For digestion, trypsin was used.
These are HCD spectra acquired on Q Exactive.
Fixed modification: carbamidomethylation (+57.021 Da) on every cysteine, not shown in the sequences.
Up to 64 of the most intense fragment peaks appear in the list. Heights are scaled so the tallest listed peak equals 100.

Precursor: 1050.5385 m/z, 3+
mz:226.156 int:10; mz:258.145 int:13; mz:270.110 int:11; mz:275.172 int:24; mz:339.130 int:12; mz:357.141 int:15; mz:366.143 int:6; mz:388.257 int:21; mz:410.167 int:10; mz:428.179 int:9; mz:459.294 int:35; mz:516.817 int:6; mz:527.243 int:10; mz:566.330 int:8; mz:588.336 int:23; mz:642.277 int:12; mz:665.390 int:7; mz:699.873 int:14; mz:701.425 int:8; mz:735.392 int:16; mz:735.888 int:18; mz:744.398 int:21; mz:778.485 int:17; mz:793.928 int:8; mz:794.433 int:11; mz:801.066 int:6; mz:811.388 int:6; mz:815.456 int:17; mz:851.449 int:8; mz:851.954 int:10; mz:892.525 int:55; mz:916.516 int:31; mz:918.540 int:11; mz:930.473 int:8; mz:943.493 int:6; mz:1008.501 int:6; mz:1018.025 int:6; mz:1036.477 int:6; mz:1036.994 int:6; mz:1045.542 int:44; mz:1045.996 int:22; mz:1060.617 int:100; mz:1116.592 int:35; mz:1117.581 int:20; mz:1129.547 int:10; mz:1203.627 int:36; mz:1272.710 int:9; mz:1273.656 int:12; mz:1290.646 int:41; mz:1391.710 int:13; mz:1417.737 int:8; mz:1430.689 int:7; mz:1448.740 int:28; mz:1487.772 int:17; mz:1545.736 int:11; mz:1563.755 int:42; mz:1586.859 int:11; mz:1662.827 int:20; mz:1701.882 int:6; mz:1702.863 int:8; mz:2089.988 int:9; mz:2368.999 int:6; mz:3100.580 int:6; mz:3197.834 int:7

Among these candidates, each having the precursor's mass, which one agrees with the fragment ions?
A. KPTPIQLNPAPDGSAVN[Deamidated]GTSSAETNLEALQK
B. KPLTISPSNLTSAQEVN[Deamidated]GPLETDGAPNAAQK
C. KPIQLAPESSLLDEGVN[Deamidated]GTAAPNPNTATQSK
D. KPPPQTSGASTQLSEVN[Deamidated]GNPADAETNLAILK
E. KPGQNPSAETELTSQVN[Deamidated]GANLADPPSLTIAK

Answer A: KPTPIQLNPAPDGSAVN[Deamidated]GTSSAETNLEALQK.

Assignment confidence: very high, 99%
Identified fragments: 1060.617 -> b10, 892.525 -> b8, 1045.542 -> y9, 1563.755 -> y15, 1290.646 -> y12, 1203.627 -> y11, 459.294 -> y4, 1116.592 -> y10, 916.516 -> y8, 1448.740 -> y14, 275.172 -> y2, 588.336 -> y5, 388.257 -> y3, 744.398 -> b15(2+), 1662.827 -> y16, 735.888 -> b15-NH3(2+), 1487.772 -> b15, 815.456 -> y7, 778.485 -> b7, 735.392 -> b15-H2O(2+), 357.141 -> int PDGS, 699.873 -> b14-H2O(2+), 258.145 -> y2-NH3, 1391.710 -> y13, 1586.859 -> b16, 1545.736 -> y15-H2O, 270.110 -> int PDG, 794.433 -> b16(2+) iso1, 851.954 -> b17(2+) iso1, 527.243 -> int PDGSAV, 226.156 -> b2, 1129.547 -> y23(2+), 2089.988 -> y21, 1272.710 -> b12, 428.179 -> int PDGSA, 851.449 -> b17(2+), 930.473 -> b19(2+), 701.425 -> y6, 566.330 -> int PIQLN, 793.928 -> b16(2+), 665.390 -> b6, 1008.501 -> b21-H2O(2+), 1701.882 -> b17, 1036.994 -> y21-NH3(2+)